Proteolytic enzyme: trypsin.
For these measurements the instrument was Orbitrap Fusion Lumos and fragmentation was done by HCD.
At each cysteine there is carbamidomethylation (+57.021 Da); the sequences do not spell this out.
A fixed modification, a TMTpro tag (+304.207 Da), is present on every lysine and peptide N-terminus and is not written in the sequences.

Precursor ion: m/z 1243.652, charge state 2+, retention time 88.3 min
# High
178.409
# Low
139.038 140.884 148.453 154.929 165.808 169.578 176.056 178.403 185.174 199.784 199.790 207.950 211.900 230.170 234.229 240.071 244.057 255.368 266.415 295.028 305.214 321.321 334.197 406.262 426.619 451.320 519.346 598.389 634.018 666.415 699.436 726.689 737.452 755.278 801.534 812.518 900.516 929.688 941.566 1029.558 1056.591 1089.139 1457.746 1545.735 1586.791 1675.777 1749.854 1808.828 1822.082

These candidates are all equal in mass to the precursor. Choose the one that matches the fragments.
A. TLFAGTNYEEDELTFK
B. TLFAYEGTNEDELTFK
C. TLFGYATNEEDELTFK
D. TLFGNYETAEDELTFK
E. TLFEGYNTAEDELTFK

(B)

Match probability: 99%
What each peak is:
451.320  y1
598.389  y2
699.436  y3
812.518  y4
941.566  y5
1056.591  y6
1457.746  y10
1586.791  y11
1749.854  y12
406.262  b1
519.346  b2
666.415  b3
737.452  b4
900.516  b5
1029.558  b6
1545.735  b11
305.214  cleaved tag